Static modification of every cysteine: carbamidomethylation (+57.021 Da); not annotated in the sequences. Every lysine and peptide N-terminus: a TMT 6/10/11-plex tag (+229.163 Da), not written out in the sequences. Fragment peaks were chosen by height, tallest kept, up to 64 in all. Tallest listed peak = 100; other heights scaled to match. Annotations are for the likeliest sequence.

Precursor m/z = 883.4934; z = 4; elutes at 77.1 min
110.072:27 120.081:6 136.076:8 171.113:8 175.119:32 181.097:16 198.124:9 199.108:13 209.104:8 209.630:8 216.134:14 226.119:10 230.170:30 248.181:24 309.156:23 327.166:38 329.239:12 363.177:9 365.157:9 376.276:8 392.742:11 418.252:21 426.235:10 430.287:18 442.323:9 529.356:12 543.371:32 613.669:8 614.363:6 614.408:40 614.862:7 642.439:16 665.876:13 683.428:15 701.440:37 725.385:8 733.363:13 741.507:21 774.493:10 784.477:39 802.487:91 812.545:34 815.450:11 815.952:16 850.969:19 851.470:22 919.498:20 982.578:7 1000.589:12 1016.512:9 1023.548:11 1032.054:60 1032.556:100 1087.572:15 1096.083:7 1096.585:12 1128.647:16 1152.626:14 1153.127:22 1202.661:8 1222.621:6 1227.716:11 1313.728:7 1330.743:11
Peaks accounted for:
175.119  y1 +R
418.252  y3 +SR
209.630  y3^2+
1330.743  y12
665.876  y12^2+
815.450  y15^2+ +ALD
850.969  y16^2+ +A
919.498  y17^2+ +H
1032.054  y19^2+ +PQ
1096.083  y20^2+ +Q
1152.626  y21^2+ +L
430.287  b2 +SL
543.371  b3 +L
614.408  b4 +A
701.440  b5 +S
802.487  b6 +T
1000.589  b8 +PT
1128.647  b9 +Q
1227.716  b10 +V
309.156  y5-NH3^2+
1016.512  y9-NH3
1313.728  y12-NH3
1023.548  y19-NH3^2+
1087.572  y20-NH3^2+
683.428  b5-H2O
784.477  b6-H2O
982.578  b8-H2O
774.493  a6
171.113  internal GL
181.097  internal TP-H2O
198.124  internal QP-CO
199.108  internal TP
209.104  internal HA
226.119  internal QP
327.166  internal PTQ
363.177  internal PQH
426.235  internal PTQV
110.072  immonium H
230.170  intact tag
815.952  y15^2+ M+1
851.470  y16^2+ M+1
1032.556  y19^2+ M+1
1096.585  y20^2+ M+1
1153.127  y21^2+ M+1
First choice: SLLASTPTQVLQPQHAALDLAITGLQTDSRR (prob. 0.99)
Mods: only the fixed ones; Elemental formula: C150[13C]4H261N44[15N]O49; Explained intensity: 80%; Bond coverage: 16 of 30; Stretches of unproven order: S1-L2, P7-T8, P13-Q14, A17-D19, L20-D28, S29-R30

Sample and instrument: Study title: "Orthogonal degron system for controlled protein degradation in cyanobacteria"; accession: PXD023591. The sample material stems from Synechococcus elongatus PCC 7942 = FACHB-805. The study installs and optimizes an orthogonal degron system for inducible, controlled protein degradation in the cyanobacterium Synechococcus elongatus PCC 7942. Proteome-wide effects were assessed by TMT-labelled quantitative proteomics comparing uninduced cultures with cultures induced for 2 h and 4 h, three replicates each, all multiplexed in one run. Conditions of this sample: strain: PCC 7942; method: TMT labelling, nanoLC-MS/MS Q Exactive HF-X, HCD DDA; mixed conditions: uninduced, 2 h induced, 4 h induced degron system (3 replicates each). Proteins were proteolysed with trypsin.